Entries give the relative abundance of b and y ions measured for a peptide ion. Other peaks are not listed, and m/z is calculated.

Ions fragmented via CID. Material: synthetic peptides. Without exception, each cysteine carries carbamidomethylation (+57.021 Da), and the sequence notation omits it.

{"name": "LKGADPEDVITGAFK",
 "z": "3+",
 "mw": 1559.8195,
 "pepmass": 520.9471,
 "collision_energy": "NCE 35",
 "peaks": [[185.626, 3, "b4++"], [242.186, 4, "b2"], [262.147, 2, "y5++"], [291.666, 2, "b6++"], [294.181, 11, "y2"], [318.689, 16, "y6++"], [356.187, 21, "b7++"], [365.218, 6, "y3"], [368.224, 10, "y7++"], [370.245, 2, "b4"], [413.701, 28, "b8++"], [422.240, 47, "y4"], [425.737, 12, "y8++"], [463.235, 74, "b9++"], [485.272, 18, "b5"], [538.785, 12, "y10++"], [570.301, 42, "b11++"], [582.325, 1, "b6"], [596.298, 3, "y11++"], [598.812, 5, "b12++"], [634.330, 7, "b13++"], [636.372, 100, "y6"], [660.328, 3, "y13++"], [707.864, 7, "b14++"], [711.367, 17, "b7"], [735.440, 13, "y7"], [826.394, 25, "b8"], [850.467, 16, "y8"], [925.463, 22, "b9"], [1038.547, 2, "b10"]]}

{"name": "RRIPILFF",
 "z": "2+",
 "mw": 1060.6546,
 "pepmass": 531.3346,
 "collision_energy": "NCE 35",
 "peaks": [[166.086, 9, "y1"], [262.177, 2, "b4++"], [313.210, 21, "b2"], [318.719, 6, "b5++"], [375.261, 31, "b6++"], [426.294, 18, "b3"], [448.795, 100, "b7++"], [453.284, 15, "y7++"], [523.346, 15, "b4"], [636.430, 13, "b5"], [749.514, 13, "b6"], [896.583, 11, "b7"], [905.561, 1, "y7"]]}

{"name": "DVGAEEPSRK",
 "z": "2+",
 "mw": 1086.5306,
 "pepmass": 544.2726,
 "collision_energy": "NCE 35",
 "peaks": [[215.103, 6, "b2"], [272.124, 9, "b3"], [343.161, 6, "b4"], [373.196, 3, "y6++"], [408.714, 8, "y7++"], [437.225, 74, "y8++"], [472.204, 7, "b5"], [487.299, 100, "y4"], [601.246, 8, "b6"], [616.341, 24, "y5"], [745.384, 25, "y6"], [816.421, 4, "y7"], [873.442, 20, "y8"], [941.432, 3, "b9"]]}

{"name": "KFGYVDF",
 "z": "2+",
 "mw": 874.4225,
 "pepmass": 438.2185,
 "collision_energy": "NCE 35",
 "peaks": [[166.086, 45, "y1"], [276.171, 6, "b2"], [281.113, 53, "y2"], [333.192, 3, "b3"], [355.679, 7, "b6++"], [380.182, 12, "y3"], [496.255, 19, "b4"], [543.245, 3, "y4"], [595.324, 66, "b5"], [600.266, 6, "y5"], [710.351, 100, "b6"]]}

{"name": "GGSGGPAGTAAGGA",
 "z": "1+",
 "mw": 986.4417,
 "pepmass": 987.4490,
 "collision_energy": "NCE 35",
 "peaks": [[484.215, 12, "b7"], [504.241, 30, "y7"], [642.284, 6, "b9"], [672.331, 100, "y9"], [713.321, 21, "b10"], [729.353, 52, "y10"], [784.358, 55, "b11"], [786.374, 36, "y11"], [841.380, 36, "b12"], [873.406, 42, "y12"], [898.401, 42, "b13"], [930.428, 12, "y13"]]}

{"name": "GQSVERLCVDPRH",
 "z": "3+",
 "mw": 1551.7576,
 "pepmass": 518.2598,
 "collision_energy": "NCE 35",
 "peaks": [[186.087, 8, "b2"], [205.119, 4, "y3++"], [273.119, 2, "b3"], [372.188, 2, "b4"], [385.711, 1, "b7++"], [392.182, 2, "y6++"], [409.231, 47, "y3"], [448.724, 4, "y7++"], [465.727, 7, "b8++"], [501.230, 10, "b5"], [526.775, 3, "y8++"], [572.774, 11, "b10++"], [591.296, 16, "y9++"], [623.326, 4, "y5"], [640.830, 23, "y10++"], [684.346, 100, "y11++"], [699.351, 5, "b12++"], [783.357, 2, "y6"], [1144.542, 1, "b10"]]}

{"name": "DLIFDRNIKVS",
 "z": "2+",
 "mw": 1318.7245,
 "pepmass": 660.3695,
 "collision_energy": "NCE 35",
 "peaks": [[229.118, 5, "b2"], [333.213, 3, "y3"], [342.202, 4, "b3"], [437.725, 1, "b7++"], [489.772, 4, "y8++"], [494.267, 4, "b8++"], [546.314, 6, "y9++"], [558.314, 5, "b9++"], [602.856, 15, "y10++"], [604.298, 2, "b5"], [607.848, 100, "b10++"], [716.441, 7, "y6"], [760.399, 2, "b6"], [831.468, 3, "y7"], [874.442, 5, "b7"], [978.537, 8, "y8"], [987.526, 38, "b8"], [1091.621, 2, "y9"], [1115.621, 10, "b9"]]}

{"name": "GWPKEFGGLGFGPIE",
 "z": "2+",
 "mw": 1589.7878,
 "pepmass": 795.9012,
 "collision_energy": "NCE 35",
 "peaks": [[261.145, 3, "y2"], [341.161, 9, "b3"], [358.197, 17, "y3"], [415.219, 31, "y4"], [430.208, 6, "b8++"], [469.256, 9, "b4"], [515.261, 4, "b10++"], [562.287, 14, "y5"], [588.795, 4, "b11++"], [598.298, 13, "b5"], [617.306, 9, "b12++"], [619.309, 34, "y6"], [625.824, 10, "y12++"], [665.833, 47, "b13++"], [674.351, 20, "y13++"], [722.375, 100, "b14++"], [732.393, 26, "y7"], [745.367, 49, "b6"], [767.390, 34, "y14++"], [802.388, 3, "b7"], [846.436, 20, "y9"], [859.410, 19, "b8"], [972.494, 66, "b9"], [993.504, 16, "y10"], [1029.515, 27, "b10"], [1122.547, 9, "y11"], [1176.584, 51, "b11"], [1233.605, 27, "b12"], [1250.642, 9, "y12"], [1330.658, 4, "b13"], [1347.694, 6, "y13"]]}

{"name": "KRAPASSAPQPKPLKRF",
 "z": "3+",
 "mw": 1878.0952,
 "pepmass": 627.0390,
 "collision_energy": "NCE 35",
 "peaks": [[178.624, 1, "b3++"], [225.645, 27, "y3++"], [227.150, 3, "b4++"], [285.203, 3, "b2"], [306.185, 2, "b6++"], [322.187, 3, "y2"], [330.713, 4, "y5++"], [349.701, 2, "b7++"], [356.240, 3, "b3"], [385.219, 9, "b8++"], [394.761, 2, "y6++"], [433.746, 4, "b9++"], [443.287, 30, "y7++"], [450.282, 4, "y3"], [453.293, 4, "b4"], [497.775, 26, "b10++"], [507.316, 2, "y8++"], [524.330, 5, "b5"], [546.301, 15, "b11++"], [555.843, 81, "y9++"], [563.366, 9, "y4"], [591.361, 23, "y10++"], [610.349, 30, "b12++"], [611.362, 10, "b6"], [634.877, 2, "y11++"], [660.419, 98, "y5"], [678.393, 3, "y12++"], [698.394, 5, "b7"], [715.417, 5, "b14++"], [762.438, 11, "y14++"], [769.432, 75, "b8"], [779.465, 7, "b15++"], [788.514, 8, "y6"], [797.957, 15, "y15++"], [857.515, 3, "b16++"], [866.484, 6, "b9"], [876.007, 4, "y16++"], [885.567, 100, "y7"], [994.543, 46, "b10"], [1013.625, 4, "y8"], [1110.678, 9, "y9"]]}